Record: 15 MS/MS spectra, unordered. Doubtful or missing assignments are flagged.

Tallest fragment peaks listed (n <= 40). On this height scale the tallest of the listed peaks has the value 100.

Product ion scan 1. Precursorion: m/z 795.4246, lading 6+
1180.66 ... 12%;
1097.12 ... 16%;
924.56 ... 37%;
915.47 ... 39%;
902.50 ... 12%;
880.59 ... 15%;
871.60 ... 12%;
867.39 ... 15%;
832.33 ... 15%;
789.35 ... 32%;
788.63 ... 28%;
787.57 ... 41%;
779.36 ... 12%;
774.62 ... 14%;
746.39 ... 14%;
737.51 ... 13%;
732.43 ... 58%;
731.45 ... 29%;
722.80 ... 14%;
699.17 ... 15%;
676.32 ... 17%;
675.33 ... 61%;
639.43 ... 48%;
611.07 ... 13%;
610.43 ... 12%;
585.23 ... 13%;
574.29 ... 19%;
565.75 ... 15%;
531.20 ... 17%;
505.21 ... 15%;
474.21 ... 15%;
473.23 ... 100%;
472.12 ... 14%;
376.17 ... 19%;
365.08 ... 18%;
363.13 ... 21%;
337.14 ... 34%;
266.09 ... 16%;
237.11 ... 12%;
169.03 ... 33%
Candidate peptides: no reliable match
Measured neutral mass: 4766.504 Da

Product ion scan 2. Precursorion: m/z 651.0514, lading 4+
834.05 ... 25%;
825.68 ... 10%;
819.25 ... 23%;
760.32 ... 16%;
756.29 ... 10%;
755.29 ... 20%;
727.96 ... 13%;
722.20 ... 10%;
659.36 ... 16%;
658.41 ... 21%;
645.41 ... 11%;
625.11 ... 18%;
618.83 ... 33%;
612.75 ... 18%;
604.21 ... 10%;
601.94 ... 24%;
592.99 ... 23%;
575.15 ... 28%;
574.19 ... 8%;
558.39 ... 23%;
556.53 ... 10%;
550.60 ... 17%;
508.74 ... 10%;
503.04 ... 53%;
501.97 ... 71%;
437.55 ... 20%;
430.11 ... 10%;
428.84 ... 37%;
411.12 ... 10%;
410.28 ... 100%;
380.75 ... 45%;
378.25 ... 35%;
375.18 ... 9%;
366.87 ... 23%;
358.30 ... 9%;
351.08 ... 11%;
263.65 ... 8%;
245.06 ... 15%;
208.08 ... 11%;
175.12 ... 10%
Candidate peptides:
* [+229.1629]-QAPPHIELSNSS[+79.9663]PDPM[+15.9949]AEAER (prob. 75%)
* [+229.1629]-QAPPHIELSNS[+79.9663]SPDPM[+15.9949]AEAER (prob. 15%)
* [+229.1629]-QAPPHIELS[+79.9663]NSSPDPM[+15.9949]AEAER (prob. 10%)
Same sequence; the site is what is uncertain.
Measured neutral mass: 2600.176 Da
Assigned peaks, taking the likeliest candidate: y1 (175.12); y3 (375.18); b5++ (380.75); y7++ (410.28); b7++ (501.97); y10-H3PO4++ (550.60); b8++ (558.39); y5 (575.15); b9++ (601.94); y6 (722.20); b5 (760.32); y7 (819.25)

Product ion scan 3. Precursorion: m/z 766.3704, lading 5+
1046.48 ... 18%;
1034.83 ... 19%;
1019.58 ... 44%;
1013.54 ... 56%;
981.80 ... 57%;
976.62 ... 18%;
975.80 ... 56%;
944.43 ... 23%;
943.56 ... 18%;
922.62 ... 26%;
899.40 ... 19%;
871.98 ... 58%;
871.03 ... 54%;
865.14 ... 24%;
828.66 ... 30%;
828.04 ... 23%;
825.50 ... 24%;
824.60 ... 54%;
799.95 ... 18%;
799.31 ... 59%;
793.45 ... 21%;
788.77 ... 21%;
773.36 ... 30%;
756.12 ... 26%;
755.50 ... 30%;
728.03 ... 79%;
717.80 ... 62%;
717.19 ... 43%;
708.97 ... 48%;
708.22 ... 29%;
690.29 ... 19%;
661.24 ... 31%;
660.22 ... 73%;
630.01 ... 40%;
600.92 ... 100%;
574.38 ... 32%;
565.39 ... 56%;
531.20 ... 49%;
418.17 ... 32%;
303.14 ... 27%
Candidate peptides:
* [+229.1629]-YFDDEFTAQSITIT[+79.9663]PPDRYDSLGLLELDQR (prob. 55%)
* [+229.1629]-YFDDEFTAQSITITPPDRYDS[+79.9663]LGLLELDQR (prob. 20%)
* [+229.1629]-YFDDEFTAQS[+79.9663]ITITPPDRYDSLGLLELDQR (prob. 10%)
* [+229.1629]-YFDDEFTAQSIT[+79.9663]ITPPDRYDSLGLLELDQR (prob. 10%)
Same sequence; the site is what is uncertain.
Measured neutral mass: 3826.816 Da
Assigned peaks, taking the likeliest candidate: y2 (303.14); y3 (418.17); y4 (531.20); y11++ or y16+++ (630.01); y5 (660.22); y5 13C (661.24); y17+++ (690.29); y18+++ (728.03); y6 (773.36); y20+++ (799.31); y21+++ (828.04); y22+++ (871.03); b5 (899.40); y8 (943.56); y16++ (944.43); y17++ (1034.83); b6 (1046.48)

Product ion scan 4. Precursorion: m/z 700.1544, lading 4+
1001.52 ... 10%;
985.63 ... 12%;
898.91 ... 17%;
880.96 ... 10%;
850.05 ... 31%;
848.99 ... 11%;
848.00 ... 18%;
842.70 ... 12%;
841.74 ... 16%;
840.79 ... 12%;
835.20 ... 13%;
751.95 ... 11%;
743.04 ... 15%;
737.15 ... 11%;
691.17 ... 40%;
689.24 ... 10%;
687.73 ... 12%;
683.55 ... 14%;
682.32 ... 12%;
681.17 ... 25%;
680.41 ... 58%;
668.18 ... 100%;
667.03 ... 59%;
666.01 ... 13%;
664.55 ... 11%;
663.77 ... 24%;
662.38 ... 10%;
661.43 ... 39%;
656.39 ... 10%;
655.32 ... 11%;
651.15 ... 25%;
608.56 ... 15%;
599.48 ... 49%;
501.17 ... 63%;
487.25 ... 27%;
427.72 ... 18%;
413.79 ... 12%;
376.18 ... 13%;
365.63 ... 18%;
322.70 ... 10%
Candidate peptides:
* [+229.1629]-GK[+229.1629]PIFPVYPLVGSSS[+79.9663]PTRK[+229.1629] (prob. 65%)
* [+229.1629]-GK[+229.1629]PIFPVYPLVGSS[+79.9663]SPTRK[+229.1629] (prob. 15%)
* [+229.1629]-GK[+229.1629]PIFPVYPLVGS[+79.9663]SSPTRK[+229.1629] (prob. 15%)
Same sequence; the site is what is uncertain.
Measured neutral mass: 2796.588 Da
Assigned peaks, taking the likeliest candidate: b2++ (322.70); y1 (376.18); b4++ (427.72); b5++ (501.17); b7++ (599.48); y12-H3PO4++ (751.95); y14-H3PO4++ or y13++ (850.05); y14++ or b13-H2O++ (898.91); b15-H3PO4++ (985.63); b5 (1001.52)

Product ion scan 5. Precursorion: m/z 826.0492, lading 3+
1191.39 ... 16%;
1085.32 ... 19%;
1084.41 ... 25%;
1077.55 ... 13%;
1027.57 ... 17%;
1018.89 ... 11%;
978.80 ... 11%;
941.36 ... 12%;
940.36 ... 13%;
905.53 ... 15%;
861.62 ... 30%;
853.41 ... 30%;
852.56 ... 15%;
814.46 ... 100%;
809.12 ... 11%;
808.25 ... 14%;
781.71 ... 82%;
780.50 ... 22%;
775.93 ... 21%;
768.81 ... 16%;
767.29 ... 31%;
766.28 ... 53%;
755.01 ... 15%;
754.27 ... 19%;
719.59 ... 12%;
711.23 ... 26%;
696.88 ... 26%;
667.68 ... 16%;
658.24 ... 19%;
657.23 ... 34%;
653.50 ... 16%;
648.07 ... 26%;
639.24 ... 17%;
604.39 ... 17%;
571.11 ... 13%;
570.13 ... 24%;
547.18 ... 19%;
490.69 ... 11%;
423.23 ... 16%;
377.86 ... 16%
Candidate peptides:
* [+229.1629]-GTEAS[+79.9663]PPQNNSGSSSPVFTFR (prob. 85%)
* [+229.1629]-GT[+79.9663]EASPPQNNSGSSSPVFTFR (prob. 10%)
Same sequence; the site is what is uncertain.
Formula: C100[13C]4H160N28[15N]O39P; Measured neutral mass: 2475.126 Da
Assigned peaks, taking the likeliest candidate: y3 (423.23); y4 (570.13); b10-H3PO4++ (604.39); b10++ (653.50); b5-H3PO4 (657.23); b5-H3PO4 13C (658.24); b11++ (696.88); b6-H3PO4 (754.27); y6 (766.28); y6 13C (767.29); b13++ (768.81); y7 (853.41); y16++ (861.62); y8 (940.36); b18++ or y9 (1027.57); y10 (1084.41); y10 13C (1085.32); b9 (1191.39)

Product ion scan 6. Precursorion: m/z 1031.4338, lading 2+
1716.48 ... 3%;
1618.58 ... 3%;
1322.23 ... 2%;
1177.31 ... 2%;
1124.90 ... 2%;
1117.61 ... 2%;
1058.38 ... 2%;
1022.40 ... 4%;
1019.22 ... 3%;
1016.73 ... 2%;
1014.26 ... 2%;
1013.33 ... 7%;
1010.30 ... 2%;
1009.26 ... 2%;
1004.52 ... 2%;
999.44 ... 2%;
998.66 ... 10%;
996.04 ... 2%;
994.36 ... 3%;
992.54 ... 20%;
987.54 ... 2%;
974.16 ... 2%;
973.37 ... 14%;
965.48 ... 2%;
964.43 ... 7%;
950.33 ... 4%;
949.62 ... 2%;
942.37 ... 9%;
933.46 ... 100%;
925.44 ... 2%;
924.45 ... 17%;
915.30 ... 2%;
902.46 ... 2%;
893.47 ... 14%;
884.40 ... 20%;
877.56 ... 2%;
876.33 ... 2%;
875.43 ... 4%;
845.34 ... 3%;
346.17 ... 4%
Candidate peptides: unknown
Measured neutral mass: 2060.853 Da

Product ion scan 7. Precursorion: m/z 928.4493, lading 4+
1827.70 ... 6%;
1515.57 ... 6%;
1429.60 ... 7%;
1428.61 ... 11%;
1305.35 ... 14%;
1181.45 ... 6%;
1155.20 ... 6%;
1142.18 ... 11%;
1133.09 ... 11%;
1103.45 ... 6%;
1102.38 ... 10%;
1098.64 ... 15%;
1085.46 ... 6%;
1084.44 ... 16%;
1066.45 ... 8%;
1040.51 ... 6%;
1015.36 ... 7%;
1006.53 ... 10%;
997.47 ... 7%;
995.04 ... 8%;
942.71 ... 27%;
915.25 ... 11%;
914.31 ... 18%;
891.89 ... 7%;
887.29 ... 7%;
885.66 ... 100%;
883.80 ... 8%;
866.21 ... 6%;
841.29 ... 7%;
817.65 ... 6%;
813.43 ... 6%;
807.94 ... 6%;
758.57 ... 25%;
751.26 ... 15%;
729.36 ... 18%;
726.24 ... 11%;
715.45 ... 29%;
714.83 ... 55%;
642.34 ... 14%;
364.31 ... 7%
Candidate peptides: no confident match
Measured neutral mass: 3709.768 Da

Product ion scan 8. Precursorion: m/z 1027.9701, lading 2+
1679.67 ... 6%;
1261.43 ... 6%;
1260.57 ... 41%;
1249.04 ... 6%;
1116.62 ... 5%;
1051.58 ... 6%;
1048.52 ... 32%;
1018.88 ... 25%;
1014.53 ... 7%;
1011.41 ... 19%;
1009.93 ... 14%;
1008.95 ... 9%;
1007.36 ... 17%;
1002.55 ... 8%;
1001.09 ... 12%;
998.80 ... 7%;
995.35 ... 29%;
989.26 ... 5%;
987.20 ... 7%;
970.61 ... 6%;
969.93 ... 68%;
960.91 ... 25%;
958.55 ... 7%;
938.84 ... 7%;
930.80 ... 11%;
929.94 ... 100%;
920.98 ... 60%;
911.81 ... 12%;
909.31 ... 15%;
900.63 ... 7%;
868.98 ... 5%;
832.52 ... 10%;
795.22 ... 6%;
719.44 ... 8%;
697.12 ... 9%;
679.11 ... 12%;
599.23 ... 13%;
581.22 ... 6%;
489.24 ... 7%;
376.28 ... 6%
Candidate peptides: no peptide assigned
Measured neutral mass: 2053.926 Da

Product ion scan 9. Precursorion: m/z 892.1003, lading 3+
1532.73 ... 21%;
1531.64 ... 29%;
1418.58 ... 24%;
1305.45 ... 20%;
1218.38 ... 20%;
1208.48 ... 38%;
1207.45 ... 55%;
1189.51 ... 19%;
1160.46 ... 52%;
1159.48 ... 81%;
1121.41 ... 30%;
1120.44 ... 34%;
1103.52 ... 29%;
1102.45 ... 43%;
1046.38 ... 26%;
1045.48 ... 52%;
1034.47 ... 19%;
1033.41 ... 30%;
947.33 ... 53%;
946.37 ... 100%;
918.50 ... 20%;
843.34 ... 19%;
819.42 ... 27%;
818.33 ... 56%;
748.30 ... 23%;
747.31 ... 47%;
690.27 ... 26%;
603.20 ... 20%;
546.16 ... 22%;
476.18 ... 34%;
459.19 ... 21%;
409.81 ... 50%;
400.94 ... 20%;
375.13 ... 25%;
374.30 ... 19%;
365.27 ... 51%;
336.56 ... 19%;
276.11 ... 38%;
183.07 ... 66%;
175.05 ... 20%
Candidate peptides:
* [+229.1629]-ASASGSGAQVGGPISSGSSASS[+79.9663]VTVTR (prob. 40%)
* [+229.1629]-ASASGSGAQVGGPISSGSSAS[+79.9663]SVTVTR (prob. 35%)
* [+229.1629]-ASASGSGAQVGGPISSGSS[+79.9663]ASSVTVTR (prob. 10%)
* [+229.1629]-ASASGSGAQVGGPISSGS[+79.9663]SASSVTVTR (prob. 10%)
Same sequence; the site is what is uncertain.
Measured neutral mass: 2673.279 Da
Assigned peaks, taking the likeliest candidate: y1 (175.05); y2 (276.11); b7++ (374.30); y3 (375.13); b8++ (409.81); b3 (459.19); y4 (476.18); b4 (546.16); b5 (603.20); b6 (690.27); b7 (747.31); b7 13C (748.30); b8 (818.33); b8 13C (819.42); a9 (918.50); b9 (946.37); b9 13C (947.33); y11-H3PO4 (1033.41); y11-H3PO4 13C (1034.47); b10 (1045.48); b10 13C (1046.38); b11 (1102.45); b11 13C (1103.52); y12-H3PO4 (1120.44); y12-H3PO4 13C (1121.41); b12 (1159.48); b12 13C (1160.46); y12 (1218.38); y13 (1305.45); y14 (1418.58); y17-H3PO4 (1531.64); y17-H3PO4 13C (1532.73)

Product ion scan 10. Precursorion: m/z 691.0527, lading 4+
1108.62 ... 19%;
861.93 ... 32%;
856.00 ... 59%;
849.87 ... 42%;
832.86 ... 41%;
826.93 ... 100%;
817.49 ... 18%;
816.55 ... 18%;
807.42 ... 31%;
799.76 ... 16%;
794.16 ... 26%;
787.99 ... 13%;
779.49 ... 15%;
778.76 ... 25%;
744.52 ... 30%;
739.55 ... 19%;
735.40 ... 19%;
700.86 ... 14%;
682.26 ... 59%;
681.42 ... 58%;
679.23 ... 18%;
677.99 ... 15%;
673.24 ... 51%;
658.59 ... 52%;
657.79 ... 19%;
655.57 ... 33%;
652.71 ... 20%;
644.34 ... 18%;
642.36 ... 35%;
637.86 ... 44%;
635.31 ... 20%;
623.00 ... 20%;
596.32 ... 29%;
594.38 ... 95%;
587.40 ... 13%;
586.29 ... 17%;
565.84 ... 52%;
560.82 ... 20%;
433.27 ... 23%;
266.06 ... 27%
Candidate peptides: none found
Measured neutral mass: 2760.182 Da

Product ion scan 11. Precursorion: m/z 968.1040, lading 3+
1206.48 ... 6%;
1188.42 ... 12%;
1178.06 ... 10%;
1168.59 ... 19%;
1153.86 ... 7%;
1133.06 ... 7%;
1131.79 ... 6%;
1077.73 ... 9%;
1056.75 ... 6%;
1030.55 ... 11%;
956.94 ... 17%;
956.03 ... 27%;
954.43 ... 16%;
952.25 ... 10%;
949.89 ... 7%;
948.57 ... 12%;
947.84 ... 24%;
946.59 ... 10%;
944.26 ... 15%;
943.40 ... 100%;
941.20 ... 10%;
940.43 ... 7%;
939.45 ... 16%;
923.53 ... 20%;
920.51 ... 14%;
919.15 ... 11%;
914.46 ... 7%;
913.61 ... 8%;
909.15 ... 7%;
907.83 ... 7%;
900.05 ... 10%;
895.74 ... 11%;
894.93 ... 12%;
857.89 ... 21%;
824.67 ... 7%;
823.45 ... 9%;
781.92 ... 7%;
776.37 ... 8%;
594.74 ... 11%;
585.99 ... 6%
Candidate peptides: no reliable match
Measured neutral mass: 2901.290 Da

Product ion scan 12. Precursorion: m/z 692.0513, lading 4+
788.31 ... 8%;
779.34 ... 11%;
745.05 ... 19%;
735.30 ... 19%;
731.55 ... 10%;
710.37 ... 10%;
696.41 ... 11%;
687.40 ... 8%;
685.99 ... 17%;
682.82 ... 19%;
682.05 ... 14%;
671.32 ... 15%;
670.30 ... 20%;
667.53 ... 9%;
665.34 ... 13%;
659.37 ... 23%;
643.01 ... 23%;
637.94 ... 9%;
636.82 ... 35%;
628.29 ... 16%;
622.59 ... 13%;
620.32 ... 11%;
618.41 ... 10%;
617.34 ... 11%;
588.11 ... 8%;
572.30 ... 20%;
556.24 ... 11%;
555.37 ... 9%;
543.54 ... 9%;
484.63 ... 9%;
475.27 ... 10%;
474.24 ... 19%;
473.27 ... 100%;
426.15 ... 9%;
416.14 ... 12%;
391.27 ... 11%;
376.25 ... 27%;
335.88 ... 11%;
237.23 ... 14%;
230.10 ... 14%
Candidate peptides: unassigned
Measured neutral mass: 2764.176 Da

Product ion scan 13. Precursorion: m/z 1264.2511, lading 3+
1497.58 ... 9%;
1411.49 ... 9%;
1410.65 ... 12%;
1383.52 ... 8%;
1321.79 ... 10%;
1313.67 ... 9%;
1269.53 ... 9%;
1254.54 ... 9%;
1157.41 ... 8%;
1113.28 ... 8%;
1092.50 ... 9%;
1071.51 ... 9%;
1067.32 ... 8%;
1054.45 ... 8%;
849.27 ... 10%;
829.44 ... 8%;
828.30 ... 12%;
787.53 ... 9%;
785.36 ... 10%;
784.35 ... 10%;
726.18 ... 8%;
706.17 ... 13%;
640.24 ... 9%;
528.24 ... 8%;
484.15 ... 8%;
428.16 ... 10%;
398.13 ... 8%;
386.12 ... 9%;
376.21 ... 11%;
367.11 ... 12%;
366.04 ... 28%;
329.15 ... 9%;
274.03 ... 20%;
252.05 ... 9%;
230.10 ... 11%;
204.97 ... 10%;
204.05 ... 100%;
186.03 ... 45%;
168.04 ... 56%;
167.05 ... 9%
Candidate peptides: unidentified
Measured neutral mass: 3789.731 Da

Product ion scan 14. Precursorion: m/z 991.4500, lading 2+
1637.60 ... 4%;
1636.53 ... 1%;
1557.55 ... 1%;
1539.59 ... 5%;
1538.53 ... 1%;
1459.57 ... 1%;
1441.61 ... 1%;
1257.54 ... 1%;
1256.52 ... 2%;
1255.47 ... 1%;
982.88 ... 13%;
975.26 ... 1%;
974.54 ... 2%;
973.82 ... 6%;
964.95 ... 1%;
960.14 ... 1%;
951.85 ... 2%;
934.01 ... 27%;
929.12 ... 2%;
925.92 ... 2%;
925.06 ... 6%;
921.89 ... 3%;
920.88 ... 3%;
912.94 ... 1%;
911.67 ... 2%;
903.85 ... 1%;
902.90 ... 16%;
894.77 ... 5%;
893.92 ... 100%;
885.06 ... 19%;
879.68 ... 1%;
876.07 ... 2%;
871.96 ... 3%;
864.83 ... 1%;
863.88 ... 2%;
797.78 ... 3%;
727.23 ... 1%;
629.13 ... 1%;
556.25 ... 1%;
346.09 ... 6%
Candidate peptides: no reliable match
Measured neutral mass: 1980.885 Da

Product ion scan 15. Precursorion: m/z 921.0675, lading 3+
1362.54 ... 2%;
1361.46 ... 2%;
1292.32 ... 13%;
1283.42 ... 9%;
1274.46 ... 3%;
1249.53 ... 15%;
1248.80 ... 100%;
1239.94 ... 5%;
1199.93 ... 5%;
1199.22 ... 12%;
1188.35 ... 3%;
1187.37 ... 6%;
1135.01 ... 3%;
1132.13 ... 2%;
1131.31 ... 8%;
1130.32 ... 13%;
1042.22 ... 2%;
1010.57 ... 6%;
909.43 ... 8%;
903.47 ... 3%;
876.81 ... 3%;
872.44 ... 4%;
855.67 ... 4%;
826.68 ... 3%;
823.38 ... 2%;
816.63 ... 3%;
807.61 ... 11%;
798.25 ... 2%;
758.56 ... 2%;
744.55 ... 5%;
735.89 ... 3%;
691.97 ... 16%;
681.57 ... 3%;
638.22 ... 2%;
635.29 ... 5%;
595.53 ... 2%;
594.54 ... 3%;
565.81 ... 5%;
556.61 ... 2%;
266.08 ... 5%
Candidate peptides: none found
Measured neutral mass: 2760.181 Da

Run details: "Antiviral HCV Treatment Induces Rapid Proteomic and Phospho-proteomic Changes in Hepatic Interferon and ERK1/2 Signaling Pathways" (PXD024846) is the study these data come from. The sample derives from Homo sapiens. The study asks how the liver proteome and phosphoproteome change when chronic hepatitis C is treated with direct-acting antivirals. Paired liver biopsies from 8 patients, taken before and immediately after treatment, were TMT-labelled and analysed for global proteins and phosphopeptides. Tandem mass spectra were obtained on Orbitrap Fusion. Fragments were measured at unit resolution, so match them within 0.5 m/z.